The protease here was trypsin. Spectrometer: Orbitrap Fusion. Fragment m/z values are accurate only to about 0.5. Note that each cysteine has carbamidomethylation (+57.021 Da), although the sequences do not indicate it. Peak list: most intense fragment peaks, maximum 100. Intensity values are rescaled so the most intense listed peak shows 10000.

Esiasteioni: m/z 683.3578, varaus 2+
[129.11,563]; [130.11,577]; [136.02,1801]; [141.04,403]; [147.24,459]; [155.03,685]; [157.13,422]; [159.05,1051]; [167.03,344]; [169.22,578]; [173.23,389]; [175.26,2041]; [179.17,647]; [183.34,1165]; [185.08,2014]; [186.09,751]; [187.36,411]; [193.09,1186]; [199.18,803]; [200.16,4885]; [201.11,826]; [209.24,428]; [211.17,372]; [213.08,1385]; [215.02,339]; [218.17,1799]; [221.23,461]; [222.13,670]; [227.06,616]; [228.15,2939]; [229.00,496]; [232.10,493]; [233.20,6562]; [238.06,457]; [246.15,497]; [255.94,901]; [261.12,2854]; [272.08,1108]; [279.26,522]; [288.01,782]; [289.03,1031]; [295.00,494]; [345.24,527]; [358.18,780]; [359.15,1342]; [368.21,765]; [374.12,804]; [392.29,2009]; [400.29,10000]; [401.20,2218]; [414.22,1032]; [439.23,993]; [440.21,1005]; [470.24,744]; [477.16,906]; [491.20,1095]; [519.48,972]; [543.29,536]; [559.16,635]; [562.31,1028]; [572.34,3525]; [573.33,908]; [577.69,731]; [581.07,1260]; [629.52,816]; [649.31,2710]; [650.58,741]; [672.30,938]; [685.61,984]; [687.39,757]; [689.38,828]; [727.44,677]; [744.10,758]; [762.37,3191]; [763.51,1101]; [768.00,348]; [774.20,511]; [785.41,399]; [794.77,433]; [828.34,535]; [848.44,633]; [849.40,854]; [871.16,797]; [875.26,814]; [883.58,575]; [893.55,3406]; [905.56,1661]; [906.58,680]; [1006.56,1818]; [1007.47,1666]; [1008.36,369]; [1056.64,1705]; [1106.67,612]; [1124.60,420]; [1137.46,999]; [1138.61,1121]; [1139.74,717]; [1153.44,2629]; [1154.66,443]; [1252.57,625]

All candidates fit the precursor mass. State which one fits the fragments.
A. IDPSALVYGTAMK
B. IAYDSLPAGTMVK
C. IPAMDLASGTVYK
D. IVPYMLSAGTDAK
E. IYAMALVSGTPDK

Candidate D, IVPYMLSAGTDAK. Matches among the b and y ions: 5 for A, 4 for B, 5 for C, 13 for D and 7 for E.

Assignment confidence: confident
Ions assigned: y1 (147.24); y2 (218.17); y5 (491.20); y6 (562.31); y7 (649.31); y8 (762.37); y9 (893.55); y10 (1056.64); y11 (1153.44); y12 (1252.57); b2 (213.08); y1-H2O (129.11); y1-NH3 (130.11); y2-H2O (200.16); a2 (185.08); imm(Y) (136.02); y8 13C (763.51)